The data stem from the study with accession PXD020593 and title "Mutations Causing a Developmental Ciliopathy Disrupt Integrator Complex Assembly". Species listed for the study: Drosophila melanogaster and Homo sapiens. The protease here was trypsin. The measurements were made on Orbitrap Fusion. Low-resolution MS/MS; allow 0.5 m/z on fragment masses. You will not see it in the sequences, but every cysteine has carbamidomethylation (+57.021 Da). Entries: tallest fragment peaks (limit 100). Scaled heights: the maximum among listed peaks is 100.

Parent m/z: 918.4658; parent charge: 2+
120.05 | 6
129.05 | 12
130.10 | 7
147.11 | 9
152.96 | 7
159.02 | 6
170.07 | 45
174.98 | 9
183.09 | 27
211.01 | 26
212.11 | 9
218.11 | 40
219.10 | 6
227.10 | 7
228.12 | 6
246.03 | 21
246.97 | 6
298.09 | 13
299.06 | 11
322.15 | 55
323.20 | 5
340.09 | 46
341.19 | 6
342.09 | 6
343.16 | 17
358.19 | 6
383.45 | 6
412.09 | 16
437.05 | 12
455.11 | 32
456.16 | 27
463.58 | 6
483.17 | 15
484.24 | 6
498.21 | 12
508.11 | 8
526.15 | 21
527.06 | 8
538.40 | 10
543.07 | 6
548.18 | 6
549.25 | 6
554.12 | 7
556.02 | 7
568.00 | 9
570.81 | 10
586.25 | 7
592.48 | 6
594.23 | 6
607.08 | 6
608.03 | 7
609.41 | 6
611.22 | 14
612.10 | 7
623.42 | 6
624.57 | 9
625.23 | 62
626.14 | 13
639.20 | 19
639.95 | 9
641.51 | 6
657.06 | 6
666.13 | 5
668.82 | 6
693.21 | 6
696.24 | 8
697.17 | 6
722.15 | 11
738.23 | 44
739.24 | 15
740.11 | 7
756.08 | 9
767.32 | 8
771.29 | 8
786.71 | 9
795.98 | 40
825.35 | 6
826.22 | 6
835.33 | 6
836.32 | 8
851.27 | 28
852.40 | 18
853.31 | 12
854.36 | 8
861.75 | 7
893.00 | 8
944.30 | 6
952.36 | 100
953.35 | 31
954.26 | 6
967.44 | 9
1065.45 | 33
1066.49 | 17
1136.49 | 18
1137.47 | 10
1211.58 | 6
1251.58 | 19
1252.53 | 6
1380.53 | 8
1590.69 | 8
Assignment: NMPLEDAITLISTDFR [0.99]
PTMs: none; Formula: C80H130N20O27S; Explained intensity: 49%; Bond coverage: 14 of 15; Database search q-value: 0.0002; Source protein: HL05936p (Neos, Q7KLX0); Residues: 223-238; Organism: Drosophila melanogaster; Measured neutral mass: 1834.917 Da
Fragment annotation: 120.05 -> imm F, 174.98 -> y1, 218.11 -> a2, 246.03 -> b2, 322.15 -> y2, 343.16 -> b3, 437.05 -> y3, 538.40 -> y4, 568.00 -> b5-NH3, 607.08 -> y5-H2O, 625.23 -> y5, 626.14 -> y5 iso1, 738.23 -> y6, 739.24 -> y6 iso1, 771.29 -> b7, 795.98 -> y14++, 851.27 -> y7, 852.40 -> y7 iso1, 952.36 -> y8, 953.35 -> y8 iso1, 967.44 -> b9-H2O, 1065.45 -> y9, 1066.49 -> y9 iso1, 1136.49 -> y10, 1137.47 -> y10 iso1, 1211.58 -> b11, 1251.58 -> y11, 1252.53 -> y11 iso1, 1380.53 -> y12, 1590.69 -> y14